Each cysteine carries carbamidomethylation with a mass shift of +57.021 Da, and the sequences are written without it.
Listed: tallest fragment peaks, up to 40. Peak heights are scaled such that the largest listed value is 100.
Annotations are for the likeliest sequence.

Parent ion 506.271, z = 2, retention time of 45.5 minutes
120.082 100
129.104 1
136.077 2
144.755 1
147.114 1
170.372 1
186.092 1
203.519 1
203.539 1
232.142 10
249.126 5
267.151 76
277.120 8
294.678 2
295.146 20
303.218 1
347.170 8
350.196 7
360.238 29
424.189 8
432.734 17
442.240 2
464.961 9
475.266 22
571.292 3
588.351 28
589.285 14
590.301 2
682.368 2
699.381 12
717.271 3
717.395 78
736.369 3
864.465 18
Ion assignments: 147.114 = y1, 303.218 = y2, 360.238 = y3, 475.266 = y4, 588.351 = y5, 294.678 = y5^2, 717.395 = y6, 864.465 = y7, 432.734 = y7^2, 295.146 = b2, 424.189 = b3, 129.104 = y1-H2O, 699.381 = y6-H2O, 350.196 = y6-H2O^2, 267.151 = a2, 249.126 = internal-FE-CO, 277.120 = internal-FE, 120.082 = imm F
Candidate: FFEIDGRK (confident)
Chemical formula: C47H70N12O13 | Monoisotopic mass: 1010.5185 Da | Share of listed intensity explained: 87% | Bonds covered: 7 of 7 | Species: Homo sapiens | Measured neutral mass: 1010.527 Da | Order not fixed by the main ion series: none

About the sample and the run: Taxon: Homo sapiens. Acquired with HCD fragmentation.